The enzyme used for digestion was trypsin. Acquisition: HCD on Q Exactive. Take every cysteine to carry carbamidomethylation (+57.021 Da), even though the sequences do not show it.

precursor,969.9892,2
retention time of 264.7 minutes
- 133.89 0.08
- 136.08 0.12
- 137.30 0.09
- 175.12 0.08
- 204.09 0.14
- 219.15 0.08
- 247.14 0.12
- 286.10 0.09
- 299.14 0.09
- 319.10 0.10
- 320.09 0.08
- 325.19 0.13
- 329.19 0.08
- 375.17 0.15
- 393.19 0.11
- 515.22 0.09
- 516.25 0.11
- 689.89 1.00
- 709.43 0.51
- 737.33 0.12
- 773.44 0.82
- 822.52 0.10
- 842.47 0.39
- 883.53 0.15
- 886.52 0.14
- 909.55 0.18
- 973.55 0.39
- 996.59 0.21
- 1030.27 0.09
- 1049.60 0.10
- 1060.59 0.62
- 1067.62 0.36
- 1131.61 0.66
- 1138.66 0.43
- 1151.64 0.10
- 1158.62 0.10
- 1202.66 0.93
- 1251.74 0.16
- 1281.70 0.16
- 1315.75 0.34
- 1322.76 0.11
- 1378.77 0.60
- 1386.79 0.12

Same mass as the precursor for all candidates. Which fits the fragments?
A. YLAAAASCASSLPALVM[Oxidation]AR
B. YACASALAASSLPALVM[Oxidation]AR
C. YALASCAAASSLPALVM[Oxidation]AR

Best fit: B
Matches (b and y ions) = 7 for A, 11 for B and 9 for C.

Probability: 99%
Peak labels:
- 1202.66: y12
- 773.44: y7
- 1131.61: y11
- 1060.59: y10
- 709.43: y7-CH4SO
- 1138.66: y12-CH4SO
- 973.55: y9
- 1067.62: y11-CH4SO
- 1315.75: y13
- 996.59: y10-CH4SO
- 909.55: y9-CH4SO
- 1251.74: y13-CH4SO
- 886.52: y8
- 737.33: b7
- 136.08: imm. Y
- 1386.79: y14
- 393.19: y3
- 822.52: y8-CH4SO
- 175.12: y1